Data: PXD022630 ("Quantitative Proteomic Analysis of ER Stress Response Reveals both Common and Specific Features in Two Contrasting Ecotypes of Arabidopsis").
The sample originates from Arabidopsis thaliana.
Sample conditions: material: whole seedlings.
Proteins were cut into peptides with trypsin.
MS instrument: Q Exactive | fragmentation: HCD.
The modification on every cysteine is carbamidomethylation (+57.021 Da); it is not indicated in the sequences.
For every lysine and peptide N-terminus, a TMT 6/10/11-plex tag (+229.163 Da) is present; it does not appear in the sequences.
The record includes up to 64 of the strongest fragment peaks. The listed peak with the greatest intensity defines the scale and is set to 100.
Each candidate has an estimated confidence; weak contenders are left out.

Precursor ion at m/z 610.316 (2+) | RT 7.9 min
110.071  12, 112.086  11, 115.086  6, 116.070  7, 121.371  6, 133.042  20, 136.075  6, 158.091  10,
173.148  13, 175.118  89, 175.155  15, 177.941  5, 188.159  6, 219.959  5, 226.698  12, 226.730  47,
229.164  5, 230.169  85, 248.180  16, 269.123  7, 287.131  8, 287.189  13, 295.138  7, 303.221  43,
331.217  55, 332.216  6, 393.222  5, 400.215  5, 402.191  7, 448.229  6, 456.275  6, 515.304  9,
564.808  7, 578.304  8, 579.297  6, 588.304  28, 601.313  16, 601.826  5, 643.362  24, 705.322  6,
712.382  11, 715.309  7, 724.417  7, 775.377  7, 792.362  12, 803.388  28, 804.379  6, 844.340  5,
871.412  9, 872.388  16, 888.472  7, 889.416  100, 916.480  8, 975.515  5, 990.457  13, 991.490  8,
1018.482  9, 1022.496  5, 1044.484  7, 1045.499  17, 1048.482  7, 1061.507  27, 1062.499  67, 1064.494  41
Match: TPSQCLER, 99%
Mods: only the fixed ones | Formula: C47[13C]4H87N14[15N]O17S | Matched intensity: 55% | Order not fixed by the main ion series: none
Matched peaks:
110.071  12 "unassigned", 112.086  11 "imm R-NH3", 115.086  6 "unassigned", 116.070  7 "unassigned", 121.371  6 "unassigned", 133.042  20 "imm C(cam)", 136.075  6 "unassigned", 158.091  10 "y1-NH3",
173.148  13 "unassigned", 175.118  89 "y1", 175.155  15 "unassigned", 177.941  5 "unassigned", 188.159  6 "unassigned", 219.959  5 "unassigned", 226.698  12 "unassigned", 226.730  47 "unassigned",
229.164  5 "unassigned", 230.169  85 "whole tag", 248.180  16 "unassigned", 269.123  7 "unassigned", 287.131  8 "y2-NH3", 287.189  13 "unassigned", 295.138  7 "unassigned", 303.221  43 "a1",
331.217  55 "b1", 332.216  6 "b1 13C", 393.222  5 "unassigned", 400.215  5 "y3-NH3", 402.191  7 "unassigned", 448.229  6 "unassigned", 456.275  6 "unassigned", 515.304  9 "b3",
564.808  7 "unassigned", 578.304  8 "unassigned", 579.297  6 "unassigned", 588.304  28 "unassigned", 601.313  16 "precursor-H2O++", 601.826  5 "unassigned", 643.362  24 "b4", 705.322  6 "y5",
712.382  11 "unassigned", 715.309  7 "int PSQCLE", 724.417  7 "unassigned", 775.377  7 "unassigned", 792.362  12 "y6", 803.388  28 "b5", 804.379  6 "b5 13C", 844.340  5 "unassigned",
871.412  9 "y7-H2O", 872.388  16 "y7-NH3", 888.472  7 "a6", 889.416  100 "y7", 916.480  8 "b6", 975.515  5 "unassigned", 990.457  13 "unassigned", 991.490  8 "unassigned",
1018.482  9 "unassigned", 1022.496  5 "unassigned", 1044.484  7 "unassigned", 1045.499  17 "b7", 1048.482  7 "unassigned", 1061.507  27 "unassigned", 1062.499  67 "unassigned", 1064.494  41 "unassigned"